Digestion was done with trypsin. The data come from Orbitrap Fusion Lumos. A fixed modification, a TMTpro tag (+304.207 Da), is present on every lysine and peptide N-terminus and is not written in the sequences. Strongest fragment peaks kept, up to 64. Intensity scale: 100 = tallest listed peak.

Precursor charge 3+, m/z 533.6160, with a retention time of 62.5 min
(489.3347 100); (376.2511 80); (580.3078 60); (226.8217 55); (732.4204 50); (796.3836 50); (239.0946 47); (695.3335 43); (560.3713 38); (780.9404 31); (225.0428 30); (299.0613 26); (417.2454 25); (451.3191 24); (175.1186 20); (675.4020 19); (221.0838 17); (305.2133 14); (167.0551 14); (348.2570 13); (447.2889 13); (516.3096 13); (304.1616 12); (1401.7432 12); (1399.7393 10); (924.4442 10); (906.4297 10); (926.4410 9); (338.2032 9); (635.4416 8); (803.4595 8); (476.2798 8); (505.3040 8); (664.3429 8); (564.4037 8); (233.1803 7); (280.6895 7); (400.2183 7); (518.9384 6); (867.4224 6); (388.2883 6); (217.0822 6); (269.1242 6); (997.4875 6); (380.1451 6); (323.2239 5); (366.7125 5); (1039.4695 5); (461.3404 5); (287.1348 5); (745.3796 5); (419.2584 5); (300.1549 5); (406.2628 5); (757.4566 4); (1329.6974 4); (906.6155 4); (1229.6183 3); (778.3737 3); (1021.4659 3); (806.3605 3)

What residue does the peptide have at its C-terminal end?
The residue is arginine (R).

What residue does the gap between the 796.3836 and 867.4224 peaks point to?
gap=71.0388; residue=alanine (A); residue mass=71.0371

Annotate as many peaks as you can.
  175.1186 y1 +R
  304.1616 y2 +E
  417.2454 y3 +L
  580.3078 y4 +Y
  695.3335 y5 +D
  796.3836 y6 +T
  867.4224 y7 +A
  924.4442 y8 +G
  1039.4695 y9 +D
  376.2511 b1 +A
  489.3347 b2 +L
  560.3713 b3 +A
  675.4020 b4 +D
  732.4204 b5 +G
  803.4595 b6 +A
  287.1348 y2-17
  400.2183 y3-17
  778.3737 y6-18
  906.4297 y8-18
  1021.4659 y9-18
  348.2570 a1
  461.3404 a2
  217.0822 internal TD
  300.1549 internal LAD
  380.1451 internal TDY
  305.2133 intact tag

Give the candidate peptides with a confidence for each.
ALADGATDYLER
How sure: high

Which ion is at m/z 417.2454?
m/z 417.2454 is labelled y3, which refers to the last 3 residues (LER), charge 1+.

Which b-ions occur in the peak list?
b1, b2, b3, b4, b5 and b6.